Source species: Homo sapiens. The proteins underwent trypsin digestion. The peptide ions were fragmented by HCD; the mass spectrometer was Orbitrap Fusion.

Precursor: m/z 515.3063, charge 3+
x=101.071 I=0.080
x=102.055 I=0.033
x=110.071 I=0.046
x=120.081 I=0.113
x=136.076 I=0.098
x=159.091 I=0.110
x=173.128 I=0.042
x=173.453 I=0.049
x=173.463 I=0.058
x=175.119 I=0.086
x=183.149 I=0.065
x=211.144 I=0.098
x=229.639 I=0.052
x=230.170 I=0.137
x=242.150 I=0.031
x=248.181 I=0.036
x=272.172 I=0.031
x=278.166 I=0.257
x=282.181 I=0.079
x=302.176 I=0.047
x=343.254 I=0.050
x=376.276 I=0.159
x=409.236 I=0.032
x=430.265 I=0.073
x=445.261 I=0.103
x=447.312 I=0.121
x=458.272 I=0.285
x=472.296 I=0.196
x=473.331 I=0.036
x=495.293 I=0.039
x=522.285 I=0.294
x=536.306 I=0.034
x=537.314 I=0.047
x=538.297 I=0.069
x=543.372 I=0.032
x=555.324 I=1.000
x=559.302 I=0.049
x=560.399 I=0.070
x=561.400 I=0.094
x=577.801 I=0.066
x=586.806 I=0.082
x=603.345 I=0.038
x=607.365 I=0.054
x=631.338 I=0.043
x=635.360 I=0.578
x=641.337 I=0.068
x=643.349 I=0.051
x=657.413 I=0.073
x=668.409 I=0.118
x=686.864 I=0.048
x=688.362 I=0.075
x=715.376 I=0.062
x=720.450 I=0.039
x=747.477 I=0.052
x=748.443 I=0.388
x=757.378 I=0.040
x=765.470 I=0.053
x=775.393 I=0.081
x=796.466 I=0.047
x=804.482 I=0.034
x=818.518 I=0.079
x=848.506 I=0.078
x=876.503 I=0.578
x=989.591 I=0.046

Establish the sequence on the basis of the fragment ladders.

Precursor: m/z 515.3063; charge: 3+; neutral mass: 1542.897 Da.

Take water plus a proton (19.018) as the start and read the y series from the C-terminus:
y1 175.119: +156.101 = R
y 458.272: +283.153 = a stretch of undetermined residues
y 555.324: +97.052 = P
y 668.409: +113.085 = L/I
y 796.466: +128.057 = Q
Gap from the last y ion to MH+: 747.44 = a stretch of undetermined residues

b series, N-terminal residue first, counted from a proton (1.007):
b1 343.254: +342.247 = L/I with the terminal +229.16
b2 472.296: +129.042 = E
b3 635.360: +163.064 = Y
b4 748.443: +113.083 = L/I
b5 876.503: +128.060 = Q
b6 989.591: +113.088 = L/I

So far the sequence reads [+229.1629]-LEYLQLP[283.153 Da]R, with masses in place of the unread parts. Read L as L or I.

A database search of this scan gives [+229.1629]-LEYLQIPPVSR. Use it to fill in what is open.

283.153 Da is PVS, whose residues add up to 283.153.
The peptide's calculated mass is 1542.897 Da.

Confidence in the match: 99%
Annotated peaks: {"y(1) +R": 175.119, "y(4) +PVS": 458.272, "y(4)(2+)": 229.639, "y(5) +P": 555.324, "y(5)(2+)": 278.166, "y(6) +I": 668.409, "y(7) +Q": 796.466, "b(1) +[+229.1629]-L": 343.254, "b(2) +E": 472.296, "b(3) +Y": 635.360, "b(4) +L": 748.443, "b(5) +Q": 876.503, "b(6) +I": 989.591, "y(5)-18": 537.314, "y(5)-17": 538.297, "a(3)": 607.365, "a(4)": 720.450, "a(5)": 848.506, "int(IP-28)": 183.149, "int(IP)": 211.144, "int(LQ)": 242.150, "imm. Q": 101.071, "imm. E": 102.055, "imm. Y": 136.076, "whole tag": 230.170}